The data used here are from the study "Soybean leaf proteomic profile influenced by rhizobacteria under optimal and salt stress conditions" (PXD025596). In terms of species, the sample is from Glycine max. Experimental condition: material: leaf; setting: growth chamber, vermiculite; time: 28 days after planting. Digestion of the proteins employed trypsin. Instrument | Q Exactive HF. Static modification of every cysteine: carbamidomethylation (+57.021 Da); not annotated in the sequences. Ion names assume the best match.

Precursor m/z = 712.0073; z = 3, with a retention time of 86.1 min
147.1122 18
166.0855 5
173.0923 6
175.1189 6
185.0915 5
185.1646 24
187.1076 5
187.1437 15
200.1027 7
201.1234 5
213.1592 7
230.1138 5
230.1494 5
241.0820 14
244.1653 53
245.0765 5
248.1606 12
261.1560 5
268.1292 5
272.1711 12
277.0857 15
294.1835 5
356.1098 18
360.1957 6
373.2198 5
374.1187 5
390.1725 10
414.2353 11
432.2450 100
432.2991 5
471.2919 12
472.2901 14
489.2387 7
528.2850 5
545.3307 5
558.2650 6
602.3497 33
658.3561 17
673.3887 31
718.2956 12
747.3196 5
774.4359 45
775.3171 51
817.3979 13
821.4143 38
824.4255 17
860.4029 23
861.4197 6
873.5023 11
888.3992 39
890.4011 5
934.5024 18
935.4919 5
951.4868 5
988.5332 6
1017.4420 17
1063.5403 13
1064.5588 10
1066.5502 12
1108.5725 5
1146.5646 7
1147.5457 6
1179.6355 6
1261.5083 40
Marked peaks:
147.1122: y1
248.1606: y2
432.2450: y4
545.3307: y5
602.3497: y6
673.3887: y7
774.4359: y8
873.5023: y9
988.5332: y10
558.2650: b5
718.2956: b6
775.3171: b7
888.3992: b8
1017.4420: b9
1261.5083: b11
230.1494: y2-H2O
414.2353: y4-H2O
747.3196: a7
860.4029: a8
173.0923: int(TA)
185.0915: int(PS)
201.1234: int(VT)
230.1138: int(TAG)
245.0765: int(ED)
356.1098: int(EED-H2O)
374.1187: int(EED)
Call: RGTNECGIEEDVTAGLPSTK (near certain, 99%)
Modified residues: only the fixed ones
Calculated mass: 2133.0008 Da
Error: -0.3 ppm
Intensity explained: 55%
Bond coverage: 14 of 19
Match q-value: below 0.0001
Neutral mass: 2133.000 Da